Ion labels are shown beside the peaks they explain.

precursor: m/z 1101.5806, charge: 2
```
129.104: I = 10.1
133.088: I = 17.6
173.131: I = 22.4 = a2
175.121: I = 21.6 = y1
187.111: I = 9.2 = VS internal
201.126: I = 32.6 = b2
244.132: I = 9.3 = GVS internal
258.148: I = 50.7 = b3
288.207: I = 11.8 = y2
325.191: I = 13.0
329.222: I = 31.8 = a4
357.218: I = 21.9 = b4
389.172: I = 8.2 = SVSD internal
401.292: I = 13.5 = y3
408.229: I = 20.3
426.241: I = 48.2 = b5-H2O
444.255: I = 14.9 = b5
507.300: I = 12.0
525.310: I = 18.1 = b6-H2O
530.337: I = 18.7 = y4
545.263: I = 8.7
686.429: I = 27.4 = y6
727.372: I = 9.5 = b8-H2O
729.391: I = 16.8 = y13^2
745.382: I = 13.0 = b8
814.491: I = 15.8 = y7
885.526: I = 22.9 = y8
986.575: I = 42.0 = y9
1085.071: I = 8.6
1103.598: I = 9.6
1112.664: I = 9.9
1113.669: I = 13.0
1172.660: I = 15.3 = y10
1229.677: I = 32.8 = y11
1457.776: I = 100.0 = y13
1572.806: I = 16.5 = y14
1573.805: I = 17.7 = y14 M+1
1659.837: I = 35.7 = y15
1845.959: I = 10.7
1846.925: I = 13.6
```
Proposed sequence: TVGVSVSDPMGWTAQGVEIIR (confidence 99%)
Modified residues: none
Molecular formula: C96H156N26O31S
Cleavages seen: 17 of 20
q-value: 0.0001

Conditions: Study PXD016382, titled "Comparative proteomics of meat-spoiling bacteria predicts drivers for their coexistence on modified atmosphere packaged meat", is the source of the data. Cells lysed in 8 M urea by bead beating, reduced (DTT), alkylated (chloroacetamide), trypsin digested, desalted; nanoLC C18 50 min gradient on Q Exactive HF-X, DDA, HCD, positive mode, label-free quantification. The sample: material: bacterial cells; medium: meat simulation medium; time: exponential growth phase. Digestion protease: trypsin. Note that the data were acquired on Q Exactive HF-X with HCD fragmentation.